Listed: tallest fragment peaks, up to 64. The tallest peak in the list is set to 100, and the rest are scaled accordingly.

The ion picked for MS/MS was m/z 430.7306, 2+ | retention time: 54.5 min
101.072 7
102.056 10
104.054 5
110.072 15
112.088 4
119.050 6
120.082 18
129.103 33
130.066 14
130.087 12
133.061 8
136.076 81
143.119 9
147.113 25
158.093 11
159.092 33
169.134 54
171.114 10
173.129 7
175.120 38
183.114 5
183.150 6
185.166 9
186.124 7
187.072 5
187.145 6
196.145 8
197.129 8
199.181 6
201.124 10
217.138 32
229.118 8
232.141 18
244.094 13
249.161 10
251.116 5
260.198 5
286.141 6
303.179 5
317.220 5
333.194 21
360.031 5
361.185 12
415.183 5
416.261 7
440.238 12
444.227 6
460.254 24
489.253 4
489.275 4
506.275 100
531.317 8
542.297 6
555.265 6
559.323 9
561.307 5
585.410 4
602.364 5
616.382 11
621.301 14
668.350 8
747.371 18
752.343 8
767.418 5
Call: LGEVEWK
Estimated confidence: high
Calculated monoisotopic mass: 859.4440 Da
Precursor error: +3.1 ppm
Matched intensity: 20%
Bond coverage: 5 of 6
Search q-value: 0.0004
Protein: 1,3-beta-glucan synthase (GSC1, A0A1D8PCT0)
Observed mass: 859.447 Da
Residues the ladder does not order: V4-E5
Interpreted peaks: 147.11 is y1, 333.19 is y2, 561.31 is y4, 747.37 is y6, 171.11 is b2, 129.10 is y1-H2O, 130.09 is y1-NH3, 444.23 is y3-H2O, 143.12 is a2, 102.06 is imm(E), 159.09 is imm(W)
Probably mixed in: KLANDWVVEGR [z=3] - 175.12 is y1, 232.14 is y2, 361.19 is y3, 460.25 is y4, 542.30 is b5, 559.32 is y5

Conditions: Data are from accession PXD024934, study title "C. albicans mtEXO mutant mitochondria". Organism of origin: Candida albicans. Sample details: material: isolated mitochondria; extract: FASP trypsin digest. Protease for the digest: trypsin. Acquisition: HCD on LTQ Orbitrap Elite.